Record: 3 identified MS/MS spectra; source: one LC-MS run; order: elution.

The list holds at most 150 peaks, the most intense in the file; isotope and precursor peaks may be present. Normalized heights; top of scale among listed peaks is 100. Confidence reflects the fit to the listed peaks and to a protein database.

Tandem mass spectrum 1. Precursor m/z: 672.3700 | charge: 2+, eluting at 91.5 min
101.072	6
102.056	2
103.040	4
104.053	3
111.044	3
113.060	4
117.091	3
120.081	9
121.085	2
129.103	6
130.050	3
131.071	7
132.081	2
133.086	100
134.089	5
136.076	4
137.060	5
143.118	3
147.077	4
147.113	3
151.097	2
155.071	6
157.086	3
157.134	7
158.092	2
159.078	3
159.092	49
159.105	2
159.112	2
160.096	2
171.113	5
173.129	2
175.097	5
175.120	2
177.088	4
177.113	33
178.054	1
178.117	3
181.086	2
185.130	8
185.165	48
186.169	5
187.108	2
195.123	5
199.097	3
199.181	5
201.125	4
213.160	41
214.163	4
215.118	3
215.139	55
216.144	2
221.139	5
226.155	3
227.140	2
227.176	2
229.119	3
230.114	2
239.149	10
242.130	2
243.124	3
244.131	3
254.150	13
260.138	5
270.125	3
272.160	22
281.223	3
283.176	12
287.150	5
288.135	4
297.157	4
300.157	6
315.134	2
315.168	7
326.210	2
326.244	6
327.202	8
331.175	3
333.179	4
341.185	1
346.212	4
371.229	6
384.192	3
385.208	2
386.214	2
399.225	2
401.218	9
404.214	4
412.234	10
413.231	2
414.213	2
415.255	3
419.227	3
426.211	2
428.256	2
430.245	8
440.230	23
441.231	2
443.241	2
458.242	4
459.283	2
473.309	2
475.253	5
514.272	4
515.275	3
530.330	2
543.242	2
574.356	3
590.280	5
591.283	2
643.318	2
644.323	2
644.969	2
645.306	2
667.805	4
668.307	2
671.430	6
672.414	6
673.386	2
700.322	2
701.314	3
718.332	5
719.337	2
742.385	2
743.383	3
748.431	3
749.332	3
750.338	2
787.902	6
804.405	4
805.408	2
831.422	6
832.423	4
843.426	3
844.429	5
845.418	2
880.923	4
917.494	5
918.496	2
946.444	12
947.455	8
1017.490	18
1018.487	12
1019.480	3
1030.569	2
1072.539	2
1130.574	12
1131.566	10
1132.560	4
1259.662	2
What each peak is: y1 +K (147.113), y3 +GE (333.179), y4 +A (404.214), y5 +A (475.253), y6 +D (590.280), y7 +Q (718.332), y8 +I (831.422), y9 +D (946.444), y10 +A (1017.490), y11 +I (1130.574), b2 +VI (213.160), b3 +I (326.244), y1-H2O (129.103), y3-H2O (315.168), y7-H2O (700.322), y7-NH3 (701.314), a2 (185.165), int(IAD) (300.157), immonium Q (101.072), immonium E (102.056), a2 13C (186.169), b2 13C (214.163), y6 13C (591.283), y7 13C (719.337), y8 13C (832.423), y9 13C (947.455), y10 13C (1018.487)
What it could be: {"VIIADIQDAAGEK isolated at M+1": "90%"}

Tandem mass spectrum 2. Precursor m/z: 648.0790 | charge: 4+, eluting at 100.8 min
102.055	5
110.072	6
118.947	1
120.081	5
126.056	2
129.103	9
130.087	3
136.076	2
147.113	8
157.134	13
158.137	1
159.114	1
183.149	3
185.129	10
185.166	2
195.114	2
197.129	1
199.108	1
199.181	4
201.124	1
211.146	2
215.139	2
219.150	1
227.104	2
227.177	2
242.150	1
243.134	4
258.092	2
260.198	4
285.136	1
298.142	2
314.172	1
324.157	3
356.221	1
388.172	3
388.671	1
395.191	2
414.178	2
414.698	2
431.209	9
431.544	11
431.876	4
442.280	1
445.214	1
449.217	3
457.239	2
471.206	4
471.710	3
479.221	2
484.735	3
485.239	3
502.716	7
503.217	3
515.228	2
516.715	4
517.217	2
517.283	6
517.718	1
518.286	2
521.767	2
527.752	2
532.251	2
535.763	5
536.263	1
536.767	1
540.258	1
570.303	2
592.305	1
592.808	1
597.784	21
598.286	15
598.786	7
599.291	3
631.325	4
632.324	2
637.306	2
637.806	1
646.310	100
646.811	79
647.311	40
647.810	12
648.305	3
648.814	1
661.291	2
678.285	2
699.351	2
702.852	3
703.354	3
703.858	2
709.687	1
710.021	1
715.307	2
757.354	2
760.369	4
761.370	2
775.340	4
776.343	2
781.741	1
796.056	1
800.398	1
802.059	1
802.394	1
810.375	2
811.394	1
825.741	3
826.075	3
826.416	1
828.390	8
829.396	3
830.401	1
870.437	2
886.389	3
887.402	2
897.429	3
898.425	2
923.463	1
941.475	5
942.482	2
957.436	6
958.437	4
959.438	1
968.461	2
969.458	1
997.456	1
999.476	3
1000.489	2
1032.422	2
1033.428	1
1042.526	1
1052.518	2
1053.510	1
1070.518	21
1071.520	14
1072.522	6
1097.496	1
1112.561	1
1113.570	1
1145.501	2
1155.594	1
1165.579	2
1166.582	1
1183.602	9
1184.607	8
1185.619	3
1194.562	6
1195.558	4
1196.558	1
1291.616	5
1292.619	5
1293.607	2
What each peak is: y1 +K (147.113), y2 +I (260.198), y4 +PC[+57.0215] (517.283), y5 +N (631.325), y6 +E (760.369), y7 +H (897.429), y7 2+ (449.217), y8 +A (968.461), y8 2+ (484.735), y10 +PE (1194.562), y10 2+ (597.784), y11 +P (1291.616), y11 2+ (646.310), y11 3+ (431.209), y12 2+ +L (702.852), y18 3+ (709.687), b2 +IA (185.129), b3 +E (314.172), b6 +FHT (699.351), b7 +E (828.390), b7 2+ (414.698), b8 +L (941.475), b9 +E (1070.518), b9 2+ (535.763), b10 +L (1183.602), b10 2+ (592.305), y1-H2O (129.103), y1-NH3 (130.087), y11-H2O 2+ (637.306), b7-H2O (810.375), b8-H2O (923.463), a2 (157.134), a7 (800.398), a9 (1042.526), int(LP-CO) (183.149), int(PP) (195.114), int(PE-CO) (199.108), int(LL-CO) (199.181), int(LP) (211.146), int(EL-CO) (215.139), int(PE) (227.104), int(LL) (227.177), int(EL) (243.134), int(PC[+57.0215]) (258.092), int(FH) (285.136), int(PEA) (298.142), int(PPE) (324.157), int(LEL) (356.221), int(PPEA) (395.191), int(EFH) (414.178), int(EFHT) (515.228), int(PPEAH) (532.251), int(PPEAHE) (661.291), int(PEAHEN) (678.285), immonium E (102.055), immonium H (110.072), immonium F (120.081), a2 13C (158.137), y11 3+ 13C (431.544), y11 3+ 13C2 (431.876), y8 2+ 13C (485.239), y4 13C (518.286), b9 2+ 13C (536.263), b9 2+ 13C2 (536.767), b10 2+ 13C (592.808), y10 2+ 13C (598.286), y10 2+ 13C2 (598.786), y10 2+ 13C3 (599.291), y5 13C (632.324), y11-H2O 2+ 13C (637.806), y11 2+ 13C (646.811), y11 2+ 13C2 (647.311), y11 2+ 13C3 (647.810), y12 2+ 13C (703.354), y12 2+ 13C2 (703.858), y18 3+ 13C (710.021), y6 13C (761.370), b7 13C (829.396), b7 13C2 (830.401), y7 13C (898.425), b8 13C (942.482), y8 13C (969.458), b9 13C (1071.520), b9 13C2 (1072.522), b10 13C (1184.607), b10 13C2 (1185.619), y10 13C (1195.558), y10 13C2 (1196.558), y11 13C (1292.619)
What it could be: {"IAEFHTELELLPPEAHENPC[+57.0215]IK isolated at M+2": "99%"}

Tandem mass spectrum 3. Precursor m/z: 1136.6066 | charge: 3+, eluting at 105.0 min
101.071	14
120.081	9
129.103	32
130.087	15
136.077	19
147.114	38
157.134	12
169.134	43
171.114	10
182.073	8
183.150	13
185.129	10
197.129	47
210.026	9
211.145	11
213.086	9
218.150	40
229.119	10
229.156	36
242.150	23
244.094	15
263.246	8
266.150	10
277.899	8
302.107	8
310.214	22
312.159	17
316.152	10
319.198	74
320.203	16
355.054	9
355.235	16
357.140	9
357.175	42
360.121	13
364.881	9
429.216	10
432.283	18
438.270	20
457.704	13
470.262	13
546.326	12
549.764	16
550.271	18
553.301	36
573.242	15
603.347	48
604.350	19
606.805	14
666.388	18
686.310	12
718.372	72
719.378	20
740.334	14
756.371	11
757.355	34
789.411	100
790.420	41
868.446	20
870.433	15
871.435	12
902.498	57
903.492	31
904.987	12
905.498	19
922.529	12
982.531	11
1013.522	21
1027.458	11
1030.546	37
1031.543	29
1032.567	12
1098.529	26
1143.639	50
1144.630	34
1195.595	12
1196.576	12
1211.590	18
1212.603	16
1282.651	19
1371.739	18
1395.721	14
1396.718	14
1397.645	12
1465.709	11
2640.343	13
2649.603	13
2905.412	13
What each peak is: y1 +K (147.114), y2 +A (218.150), y3 +T (319.198), y4 +I (432.283), y5 +N (546.326), y6 +G (603.347), y7 +D (718.372), y8 +A (789.411), y9 +L (902.498), y10 +Q (1030.546), y11 +L (1143.639), y13 +DI (1371.739), b2 +LA (185.129), b4 +PM[+15.9949] (429.216), b7 +DNV (757.355), b8 +L (870.433), b10 +NN (1098.529), b11 +L (1211.590), b12 +A (1282.651), b13 +L (1395.721), y1-H2O (129.103), y1-NH3 (130.087), y10-NH3 (1013.522), b7-NH3 (740.334), a2 (157.134), int(PV-CO) (169.134), int(PV) (197.129), int(DP) (213.086), int(DI) (229.119), int(LQ) (242.150), int(QD) (244.094), int(PVL) (310.214), int(LSD) (316.152), int(ILQ) (355.235), int(LQD) (357.175), int(PM[+15.9949]D) (360.121), int(PVLQ) (438.270), int(LQDI) (470.262), int(PVLQD) (553.301), immonium Q (101.071), y3 13C (320.203), y6 13C (604.350), y7 13C (719.378), y8 13C (790.420), b8 13C (871.435), y10 13C (1031.543), b11 13C (1212.603), b13 13C (1396.718)
What it could be: {"LAPM[+15.9949]DNVLNNLALSDPVLQDILQLADGNITAK isolated at M+2": "95%"}

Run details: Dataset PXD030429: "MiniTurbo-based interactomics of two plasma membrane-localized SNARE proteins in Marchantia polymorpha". Origin (species): Marchantia polymorpha. The enzyme used for digestion was trypsin. The peptide ions were fragmented by HCD; the mass spectrometer was Q Exactive.